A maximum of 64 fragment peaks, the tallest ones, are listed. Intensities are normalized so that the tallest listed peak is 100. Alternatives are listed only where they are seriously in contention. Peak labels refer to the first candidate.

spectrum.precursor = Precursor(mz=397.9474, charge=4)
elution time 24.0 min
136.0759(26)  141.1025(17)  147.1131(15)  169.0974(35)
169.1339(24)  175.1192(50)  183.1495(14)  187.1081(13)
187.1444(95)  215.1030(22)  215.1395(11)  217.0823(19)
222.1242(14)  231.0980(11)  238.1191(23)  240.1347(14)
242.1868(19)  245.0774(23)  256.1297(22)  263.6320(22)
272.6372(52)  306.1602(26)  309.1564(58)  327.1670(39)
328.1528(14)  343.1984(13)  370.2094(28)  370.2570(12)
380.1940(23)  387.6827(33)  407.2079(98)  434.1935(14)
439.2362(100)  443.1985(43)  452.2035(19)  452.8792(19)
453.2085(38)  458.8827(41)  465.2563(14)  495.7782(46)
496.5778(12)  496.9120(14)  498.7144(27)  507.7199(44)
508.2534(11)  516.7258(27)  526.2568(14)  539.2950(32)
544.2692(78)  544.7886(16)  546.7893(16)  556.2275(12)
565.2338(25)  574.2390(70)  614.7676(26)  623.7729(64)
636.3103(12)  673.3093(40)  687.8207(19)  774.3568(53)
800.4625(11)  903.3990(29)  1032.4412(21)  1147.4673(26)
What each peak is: y1 +R (175.1192), y2 +M (306.1602), y3 +T (407.2079), y4 +H (544.2692), y4^2+ (272.6372), y5 +E (673.3093), y6 +T (774.3568), y6^2+ (387.6827), y7 +E (903.3990), y7^2+ (452.2035), y8 +E (1032.4412), y8^2+ (516.7258), y9 +D (1147.4673), y9^2+ (574.2390), y10^2+ +V (623.7729), y11^2+ +K (687.8207), y11^3+ (458.8827), y12^3+ +L (496.5778), b2 +TL (215.1395), y4-18 (526.2568), y4-18^2+ (263.6320), y5-18^2+ (328.1528), y7-18^2+ (443.1985), y8-18^2+ (507.7199), y9-18^2+ (565.2338), y10-18^2+ (614.7676), a2 (187.1444), internal-VD-28 (187.1081), internal-VD (215.1030), internal-DE-28 (217.0823), internal-ET (231.0980), internal-LK (242.1868), internal-DE (245.0774), internal-KVD (343.1984), y12^3+ iso1 (496.9120)
Sequence: TLKVDEETEHTMR [almost certain]
Calculated mass: 1587.7563 Da; Precursor error: +2.7 ppm; Intensity explained: 62%; Measured neutral mass: 1587.760 Da

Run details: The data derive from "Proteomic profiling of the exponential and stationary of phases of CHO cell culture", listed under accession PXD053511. Taxon: Cricetulus griseus. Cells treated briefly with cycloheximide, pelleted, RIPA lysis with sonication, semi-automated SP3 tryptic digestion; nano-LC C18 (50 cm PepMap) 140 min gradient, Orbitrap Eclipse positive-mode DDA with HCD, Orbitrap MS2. Sample conditions: strain: CHO-K1GS (non-antibody producing); material: cell pellet; medium: CD FortiCHO with 4 mM L-glutamine; treatment: cycloheximide before harvest; dose: 100 µg/ml for 5 min; time: 96 h (exponential phase). Proteolytic enzyme: trypsin. Run on Orbitrap Eclipse, fragmented with HCD.